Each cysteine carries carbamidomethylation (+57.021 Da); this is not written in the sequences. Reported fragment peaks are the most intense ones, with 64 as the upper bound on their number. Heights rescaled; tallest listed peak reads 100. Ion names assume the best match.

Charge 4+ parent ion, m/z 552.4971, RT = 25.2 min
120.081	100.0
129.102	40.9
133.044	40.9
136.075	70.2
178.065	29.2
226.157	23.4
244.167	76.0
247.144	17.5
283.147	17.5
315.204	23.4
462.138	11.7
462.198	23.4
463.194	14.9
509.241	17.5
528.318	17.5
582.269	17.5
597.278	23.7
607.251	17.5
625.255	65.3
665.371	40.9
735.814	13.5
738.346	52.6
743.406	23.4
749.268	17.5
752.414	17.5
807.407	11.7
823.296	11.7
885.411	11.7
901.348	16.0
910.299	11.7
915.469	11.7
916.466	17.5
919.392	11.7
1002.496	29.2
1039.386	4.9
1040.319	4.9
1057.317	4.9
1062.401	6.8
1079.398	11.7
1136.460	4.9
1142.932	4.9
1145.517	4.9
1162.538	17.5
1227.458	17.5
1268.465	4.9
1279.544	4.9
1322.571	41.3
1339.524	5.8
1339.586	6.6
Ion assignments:
244.167  y2 +PK
315.204  y3 +A
528.318  y5 +NV
665.371  y6 +H
752.414  y7 +S
915.469  y8 +Y
1002.496  y9 +S
1162.538  y10 +C
1322.571  y11 +C
462.198  b4
625.255  b5 +Y
738.346  b6 +L
885.411  b7 +F
129.102  y1-18
226.157  y2-18
1145.517  y10-17
607.251  b5-18
120.081  F immonium
133.044  C(cam) immonium
136.075  Y immonium
Candidates, best first:
1) KSDMYLFCCSYSHNVAPK	secure, 99%
Modified residues: only the fixed ones
Formula: C96H143N25O29S3
Calculated mass: 2205.9646 Da
Mass error: -2.4 ppm
Matched intensity: 66%
Cleavages seen: 12 of 17
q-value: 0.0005
Neutral mass: 2205.959 Da
Residues the ladder does not order: K1-M4, N14-V15, P17-K18

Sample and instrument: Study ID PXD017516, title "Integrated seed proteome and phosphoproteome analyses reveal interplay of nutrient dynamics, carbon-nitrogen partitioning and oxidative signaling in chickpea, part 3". The biological material was derived from Cicer arietinum. Recorded for this sample: material: seed; extract: TiO2 phosphopeptide enrichment. The protein sample was treated with trypsin for digestion. Source instrument: TripleTOF 6600.